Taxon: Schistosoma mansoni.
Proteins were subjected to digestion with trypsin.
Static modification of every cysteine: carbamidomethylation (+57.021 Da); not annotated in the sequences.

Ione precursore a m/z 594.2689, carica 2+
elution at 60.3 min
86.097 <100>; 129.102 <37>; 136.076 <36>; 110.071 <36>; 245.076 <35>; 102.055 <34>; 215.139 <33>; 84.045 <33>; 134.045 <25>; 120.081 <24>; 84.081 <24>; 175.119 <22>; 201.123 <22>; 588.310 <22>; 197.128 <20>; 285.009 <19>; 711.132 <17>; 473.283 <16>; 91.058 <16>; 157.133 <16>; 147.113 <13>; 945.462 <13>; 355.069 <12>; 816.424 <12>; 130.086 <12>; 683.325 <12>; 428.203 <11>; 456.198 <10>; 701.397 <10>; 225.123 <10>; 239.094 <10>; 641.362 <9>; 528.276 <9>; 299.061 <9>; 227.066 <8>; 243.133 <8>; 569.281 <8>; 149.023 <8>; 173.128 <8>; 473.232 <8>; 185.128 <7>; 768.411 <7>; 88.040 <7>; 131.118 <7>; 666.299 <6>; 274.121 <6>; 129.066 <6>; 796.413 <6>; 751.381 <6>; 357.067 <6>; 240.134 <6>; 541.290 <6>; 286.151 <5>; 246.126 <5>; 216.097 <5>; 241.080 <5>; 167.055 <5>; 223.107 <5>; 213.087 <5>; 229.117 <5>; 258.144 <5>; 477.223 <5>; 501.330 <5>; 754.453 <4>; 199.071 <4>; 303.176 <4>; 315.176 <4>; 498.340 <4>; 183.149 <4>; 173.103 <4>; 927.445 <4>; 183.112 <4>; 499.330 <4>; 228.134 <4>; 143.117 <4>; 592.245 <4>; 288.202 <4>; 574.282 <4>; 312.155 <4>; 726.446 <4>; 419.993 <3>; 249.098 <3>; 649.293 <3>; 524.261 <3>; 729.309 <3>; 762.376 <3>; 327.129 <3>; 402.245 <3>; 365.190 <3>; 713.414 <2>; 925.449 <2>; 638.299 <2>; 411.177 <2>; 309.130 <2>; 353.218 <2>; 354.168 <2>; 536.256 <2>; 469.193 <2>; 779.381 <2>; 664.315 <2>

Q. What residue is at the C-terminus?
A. It is aspartate (D).

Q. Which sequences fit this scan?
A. FGNHINLEED
Posterior probability: 99%

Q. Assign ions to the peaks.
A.
m/z 84.045: imm E-H2O
m/z 86.097: imm L/I
m/z 88.040: imm D
m/z 102.055: imm E
m/z 110.071: imm H
m/z 120.081: imm F
m/z 134.045: y1
m/z 245.076: y2-H2O
m/z 309.130: int GNH
m/z 365.190: int NHI
m/z 428.203: a4
m/z 456.198: b4
m/z 541.290: a5
m/z 569.281: b5
m/z 666.299: b6-NH3
m/z 683.325: b6
m/z 768.411: a7
m/z 779.381: b7-NH3
m/z 796.413: b7
m/z 925.449: b8
Further peaks fit a co-eluting peptide: ELEDIDAVQR (2+, m/z 594.30): y1 175.119, b2 243.133, y2 303.176, y3 402.245, y4 473.283, y5 588.310, y6 701.397, y7 816.424, y8 945.462